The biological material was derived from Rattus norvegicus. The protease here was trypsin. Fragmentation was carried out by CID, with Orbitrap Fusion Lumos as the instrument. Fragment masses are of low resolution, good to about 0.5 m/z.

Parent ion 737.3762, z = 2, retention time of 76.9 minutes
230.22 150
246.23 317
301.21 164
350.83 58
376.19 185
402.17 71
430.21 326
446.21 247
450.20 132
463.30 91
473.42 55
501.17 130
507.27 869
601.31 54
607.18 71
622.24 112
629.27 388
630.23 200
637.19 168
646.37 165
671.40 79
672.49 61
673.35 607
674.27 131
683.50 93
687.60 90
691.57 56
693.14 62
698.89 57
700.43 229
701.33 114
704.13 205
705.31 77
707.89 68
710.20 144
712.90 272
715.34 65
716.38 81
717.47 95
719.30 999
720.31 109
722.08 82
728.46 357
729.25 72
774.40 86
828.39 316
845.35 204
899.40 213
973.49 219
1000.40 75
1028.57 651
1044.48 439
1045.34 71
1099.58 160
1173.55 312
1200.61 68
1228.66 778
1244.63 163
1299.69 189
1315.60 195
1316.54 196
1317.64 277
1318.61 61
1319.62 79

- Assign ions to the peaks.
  {"246.23": "y2", "446.21": "y4", "646.37": "y6", "774.40": "y7", "845.35": "y8", "973.49": "y9", "1044.48": "y10", "1173.55": "y11", "301.21": "b1", "430.21": "b2", "501.17": "b3", "629.27": "b4", "700.43": "b5", "828.39": "b6", "899.40": "b7", "1028.57": "b8", "1099.58": "b9", "1228.66": "b10", "1299.69": "b11", "683.50": "b5-NH3", "402.17": "a2", "473.42": "a3", "601.31": "a4", "1000.40": "a8", "1200.61": "a10", "728.46": "parent-H2O 2+", "630.23": "b4 isotope", "701.33": "b5 isotope", "1045.34": "y10 isotope"}

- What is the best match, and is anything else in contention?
  (+229.16)-AEAQAQAEAEAR
ID confidence: 0.99
Next best: none in contention

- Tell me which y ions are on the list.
  y2, y4, y6, y7, y8, y9, y10 and y11.

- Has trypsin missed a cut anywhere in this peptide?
  It has none.

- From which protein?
  LIM domain 7 (Lmo7, A0ABK0LP56), residues 1413 to 1424 (shared; other genes: 1).